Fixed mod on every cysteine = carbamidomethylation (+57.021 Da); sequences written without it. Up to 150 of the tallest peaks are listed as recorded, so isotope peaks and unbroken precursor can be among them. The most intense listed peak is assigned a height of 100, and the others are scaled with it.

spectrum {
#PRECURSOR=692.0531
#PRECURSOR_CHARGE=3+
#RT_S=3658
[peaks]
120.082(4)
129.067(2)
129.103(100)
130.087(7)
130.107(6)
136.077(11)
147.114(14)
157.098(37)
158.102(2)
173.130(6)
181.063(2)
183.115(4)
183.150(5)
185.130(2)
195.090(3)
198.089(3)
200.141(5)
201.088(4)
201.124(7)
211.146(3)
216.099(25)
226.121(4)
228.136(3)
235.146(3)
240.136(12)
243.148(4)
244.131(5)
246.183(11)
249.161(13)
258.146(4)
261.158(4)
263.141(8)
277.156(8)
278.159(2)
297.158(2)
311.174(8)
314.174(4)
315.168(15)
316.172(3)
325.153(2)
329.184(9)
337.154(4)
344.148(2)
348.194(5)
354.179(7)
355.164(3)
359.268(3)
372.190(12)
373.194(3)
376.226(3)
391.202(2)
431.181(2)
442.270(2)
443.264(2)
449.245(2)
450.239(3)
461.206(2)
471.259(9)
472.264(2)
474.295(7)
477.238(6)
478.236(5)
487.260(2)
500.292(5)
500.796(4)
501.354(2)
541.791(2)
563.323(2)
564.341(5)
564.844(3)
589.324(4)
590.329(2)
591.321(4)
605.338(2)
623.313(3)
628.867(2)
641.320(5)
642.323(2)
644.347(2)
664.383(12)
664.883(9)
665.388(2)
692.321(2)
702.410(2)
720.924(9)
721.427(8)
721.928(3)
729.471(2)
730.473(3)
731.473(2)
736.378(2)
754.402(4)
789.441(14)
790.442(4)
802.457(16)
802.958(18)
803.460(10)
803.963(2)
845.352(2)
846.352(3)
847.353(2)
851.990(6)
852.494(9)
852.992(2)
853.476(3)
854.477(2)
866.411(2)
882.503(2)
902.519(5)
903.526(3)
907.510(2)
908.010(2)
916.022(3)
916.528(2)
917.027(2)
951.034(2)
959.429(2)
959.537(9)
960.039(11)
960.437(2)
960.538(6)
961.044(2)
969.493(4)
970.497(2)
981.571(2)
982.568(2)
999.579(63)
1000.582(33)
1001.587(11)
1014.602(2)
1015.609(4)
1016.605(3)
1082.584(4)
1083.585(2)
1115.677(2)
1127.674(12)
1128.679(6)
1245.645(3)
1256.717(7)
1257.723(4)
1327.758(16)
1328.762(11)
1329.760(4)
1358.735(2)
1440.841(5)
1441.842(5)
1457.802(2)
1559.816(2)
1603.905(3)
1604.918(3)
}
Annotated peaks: 147.114 = y1; 246.183 = y2; 359.268 = y3; 474.295 = y4; 589.324 = y5; 702.410 = y6; 789.441 = y7; 902.519 = y8; 999.579 = y9; 500.292 = y9++; 1127.674 = y10; 564.341 = y10++; 1256.717 = y11; 628.867 = y11++; 1327.758 = y12; 664.383 = y12++; 1440.841 = y13; 720.924 = y13++; 1603.905 = y14; 802.457 = y14++; 851.990 = y15++; 916.022 = y16++; 959.537 = y17++; 157.098 = b1; 244.131 = b2; 372.190 = b3; 471.259 = b4; 130.087 = y1-NH3; 981.571 = y9-H2O; 907.510 = y16-NH3++; 226.121 = b2-H2O; 354.179 = b3-H2O; 355.164 = b3-NH3; 129.103 = a1; 443.264 = a4; 173.130 = int(LS-CO); 183.115 = int(LS-H2O); 183.150 = int(PL-CO); 185.130 = int(IA); 198.089 = int(SQ-H2O); 200.141 = int(QV-CO); 201.088 = int(AE); 201.124 = int(LS); 211.146 = int(PL); 216.099 = int(SQ); 228.136 = int(QV); 235.146 = int(VY-CO); 240.136 = int(EK-H2O); 249.161 = int(YI-CO); 258.146 = int(EK); 263.141 = int(VY); 277.156 = int(YI); 297.158 = int(SQV-H2O); 311.174 = int(AEK-H2O); 314.174 = int(IAE); 315.168 = int(SQV); 329.184 = int(AEK); 344.148 = int(IDD); 348.194 = int(YIA); 376.226 = int(VYI); 391.202 = int(QVY); 431.181 = int(SIDD); 442.270 = int(IAEK); 477.238 = int(YIAE); 478.236 = int(SQVY); 641.320 = int(PLSIDD); 136.077 = immonium Y; 130.107 = a1 isotope; 158.102 = b1 isotope; 278.159 = int(YI) isotope; 316.172 = int(SQV) isotope; 373.194 = b3 isotope; 472.264 = b4 isotope; 500.796 = y9++ isotope; 564.844 = y10++ isotope; 590.329 = y5 isotope; 642.323 = int(PLSIDD) isotope; 664.883 = y12++ isotope; 665.388 = y12++ 2nd isotope; 721.427 = y13++ isotope; 721.928 = y13++ 2nd isotope; 790.442 = y7 isotope; 802.958 = y14++ isotope; 803.460 = y14++ 2nd isotope; 803.963 = y14++ 3rd isotope; 852.494 = y15++ isotope; 852.992 = y15++ 2nd isotope; 903.526 = y8 isotope; 908.010 = y16-NH3++ isotope; 916.528 = y16++ isotope; 917.027 = y16++ 2nd isotope; 960.039 = y17++ isotope; 960.538 = y17++ 2nd isotope; 961.044 = y17++ 3rd isotope; 982.568 = y9-H2O isotope; 1000.582 = y9 isotope; 1001.587 = y9 2nd isotope; 1128.679 = y10 isotope; 1257.723 = y11 isotope; 1328.762 = y12 isotope; 1329.760 = y12 2nd isotope; 1441.842 = y13 isotope; 1604.918 = y14 isotope
Candidate sequences:
#1 [Carbamyl]-LSQVYIAEKPLSIDDIVK, 85%
#2 other, 15%
Chemical formula: C94H156N22O30
Precursor error: +0.8 ppm
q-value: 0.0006
Neutral mass: 2073.137 Da

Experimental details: Digestion enzyme: trypsin. Run on Orbitrap Exploris 480, fragmented with HCD.